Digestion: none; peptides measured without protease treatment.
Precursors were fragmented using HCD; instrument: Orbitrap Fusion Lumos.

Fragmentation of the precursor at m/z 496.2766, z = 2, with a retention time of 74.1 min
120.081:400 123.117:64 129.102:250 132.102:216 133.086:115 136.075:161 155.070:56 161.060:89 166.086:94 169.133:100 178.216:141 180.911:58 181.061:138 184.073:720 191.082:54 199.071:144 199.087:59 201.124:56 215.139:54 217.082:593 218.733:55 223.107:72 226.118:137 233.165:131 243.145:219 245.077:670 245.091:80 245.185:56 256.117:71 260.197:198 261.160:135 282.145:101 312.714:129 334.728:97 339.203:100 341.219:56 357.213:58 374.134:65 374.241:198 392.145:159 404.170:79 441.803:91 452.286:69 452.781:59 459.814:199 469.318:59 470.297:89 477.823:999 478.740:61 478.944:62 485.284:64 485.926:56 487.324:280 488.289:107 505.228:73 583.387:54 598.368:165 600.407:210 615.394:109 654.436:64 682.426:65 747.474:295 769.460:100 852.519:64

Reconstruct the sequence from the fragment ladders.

Precursor at m/z 496.2766 and 2+, hence neutral mass 990.539 Da.

y ions read from the C-terminal end; the starting point is water plus a proton (19.018):
y1 132.102: +113.084 = L/I
y2 260.197: +128.095 = K
y3 374.241: +114.044 = N
y4 487.324: +113.083 = L/I
y5 600.407: +113.083 = L/I
y6 747.474: +147.067 = F
From the final y ion to the whole peptide (MH+): 244.07 = maybe D + E, or M(+15.99) + P; order not shown

The b series is read from the N-terminus and starts from a proton (1.007):
b2 245.077: +244.070 = maybe D + E, or M(+15.99) + P; order not shown
b3 392.145: +147.068 = F
b4 505.228: +113.083 = L/I

The steps fix [gap 244.070]FLLNKL, where a mass stands for residues that they leave open. Each L may be isoleucine.

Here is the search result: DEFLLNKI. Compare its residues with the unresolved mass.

244.070: DE, 244.070 by calculation
The whole peptide comes to 990.539 Da, against 990.539 measured.

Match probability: 99%
Fragment assignments: immonium F at 120.081, y1 at 132.102, a2 at 217.082, b2 at 245.077, y2 at 260.197, internal-LLN at 341.219, y3-NH3 at 357.213, b3-H2O at 374.134, y3 at 374.241, b3 at 392.145, y4-NH3 at 470.297, y4 at 487.324, internal-FLLN at 488.289, b4 at 505.228, y5-NH3 at 583.387, y5 at 600.407, y6 at 747.474